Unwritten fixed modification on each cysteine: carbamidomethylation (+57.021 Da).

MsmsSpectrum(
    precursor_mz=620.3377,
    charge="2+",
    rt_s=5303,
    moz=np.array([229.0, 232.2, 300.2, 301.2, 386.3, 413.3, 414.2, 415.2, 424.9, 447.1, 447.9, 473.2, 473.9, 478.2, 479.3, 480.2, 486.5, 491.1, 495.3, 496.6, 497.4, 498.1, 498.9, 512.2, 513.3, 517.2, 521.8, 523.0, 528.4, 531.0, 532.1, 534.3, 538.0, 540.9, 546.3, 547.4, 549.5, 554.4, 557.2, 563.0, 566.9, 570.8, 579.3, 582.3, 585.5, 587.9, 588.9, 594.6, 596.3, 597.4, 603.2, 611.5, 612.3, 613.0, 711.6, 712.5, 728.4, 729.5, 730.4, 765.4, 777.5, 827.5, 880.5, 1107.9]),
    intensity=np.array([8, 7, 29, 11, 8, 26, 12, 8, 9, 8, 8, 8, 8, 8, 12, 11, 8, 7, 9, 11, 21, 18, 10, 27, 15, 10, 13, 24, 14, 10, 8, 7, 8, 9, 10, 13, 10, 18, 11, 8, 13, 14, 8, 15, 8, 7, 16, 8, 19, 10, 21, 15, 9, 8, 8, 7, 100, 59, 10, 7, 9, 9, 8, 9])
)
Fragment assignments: [(232.2, "y2"), (473.2, "y4"), (728.4, "y7"), (827.5, "y8"), (229.0, "b2"), (300.2, "b3"), (413.3, "b4"), (512.2, "b5"), (880.5, "b9"), (495.3, "b5-NH3"), (611.5, "precursor-H2O^2+"), (729.5, "y7 13C")]
Suggested sequence: NNALVPGTIQVN
ID confidence: 0.99
Modified residues: none
Mass error: -0.8 ppm
Explained intensity: 35%
Bond coverage: 7 of 11
Protein match: PH-interacting protein (PHIP, Q8WWQ0)
Residues: 1614-1625
Taxon: Homo sapiens
Precursor neutral mass: 1238.661 Da

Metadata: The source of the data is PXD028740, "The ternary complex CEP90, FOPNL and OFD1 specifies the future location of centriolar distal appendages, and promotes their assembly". The analysed material came from Homo sapiens. Recorded for this sample: strain: HEK293 Flp-In T-REx; material: centrosome-nucleus complexes; extract: streptavidin pull-down (BioID). Protease for the digest: trypsin. The fragmentation method was CID, and the measurements were made on Orbitrap Fusion. Low-resolution MS/MS; allow 0.5 m/z on fragment masses.